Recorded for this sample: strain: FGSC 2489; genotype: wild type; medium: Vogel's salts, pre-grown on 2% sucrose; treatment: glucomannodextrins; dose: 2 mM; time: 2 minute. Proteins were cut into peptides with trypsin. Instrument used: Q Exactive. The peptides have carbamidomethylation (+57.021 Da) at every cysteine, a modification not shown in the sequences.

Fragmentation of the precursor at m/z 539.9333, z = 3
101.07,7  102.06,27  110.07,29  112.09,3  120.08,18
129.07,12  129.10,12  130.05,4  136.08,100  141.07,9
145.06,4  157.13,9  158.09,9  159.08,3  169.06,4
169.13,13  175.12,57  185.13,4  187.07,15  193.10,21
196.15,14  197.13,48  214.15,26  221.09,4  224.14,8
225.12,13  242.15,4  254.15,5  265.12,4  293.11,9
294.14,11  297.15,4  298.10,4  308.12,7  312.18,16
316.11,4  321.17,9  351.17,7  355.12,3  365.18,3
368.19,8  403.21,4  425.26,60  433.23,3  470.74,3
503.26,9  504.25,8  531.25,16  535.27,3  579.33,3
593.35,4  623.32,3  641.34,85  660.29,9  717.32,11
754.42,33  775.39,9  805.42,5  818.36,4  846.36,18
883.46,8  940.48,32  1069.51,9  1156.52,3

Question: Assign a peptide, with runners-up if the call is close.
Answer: QLSGYEGEITDLHR (very high, 99%)

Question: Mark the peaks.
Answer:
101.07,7 [a1]  102.06,27 [E immonium]  110.07,29 [H immonium]  112.09,3 [R-NH3 immonium]  120.08,18 [none]
129.07,12 [none]  129.10,12 [none]  130.05,4 [none]  136.08,100 [Y immonium]  141.07,9 [none]
145.06,4 [int(SG)]  157.13,9 [none]  158.09,9 [y1-NH3]  159.08,3 [int(EG-CO)]  169.06,4 [int(EG-H2O)]
169.13,13 [none]  175.12,57 [y1]  185.13,4 [none]  187.07,15 [int(EG)]  193.10,21 [int(GY-CO)]
196.15,14 [none]  197.13,48 [none]  214.15,26 [a2]  221.09,4 [int(GY)]  224.14,8 [b2-H2O]
225.12,13 [b2-NH3]  242.15,4 [b2]  254.15,5 [none]  265.12,4 [int(YE-CO)]  293.11,9 [int(YE)]
294.14,11 [none]  297.15,4 [none]  298.10,4 [int(EGE-H2O)]  308.12,7 [int(SGY)]  312.18,16 [y2]
316.11,4 [int(EGE)]  321.17,9 [y5++]  351.17,7 [none]  355.12,3 [none]  365.18,3 [none]
368.19,8 [b4-H2O]  403.21,4 [none]  425.26,60 [y3]  433.23,3 [y7-H2O++]  470.74,3 [y8++]
503.26,9 [none]  504.25,8 [none]  531.25,16 [b5-H2O]  535.27,3 [y9++]  579.33,3 [none]
593.35,4 [none]  623.32,3 [y5-H2O]  641.34,85 [y5]  660.29,9 [b6-H2O]  717.32,11 [b7-H2O]
754.42,33 [y6]  775.39,9 [none]  805.42,5 [none]  818.36,4 [none]  846.36,18 [b8-H2O]
883.46,8 [y7]  940.48,32 [y8]  1069.51,9 [none]  1156.52,3 [none]

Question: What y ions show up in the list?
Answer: y1, y2, y3, y5, y6, y7, y8 and y9.

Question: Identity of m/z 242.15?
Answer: Ion b2 is the peak at m/z 242.15: the first 2 residues (QL), charge 1+.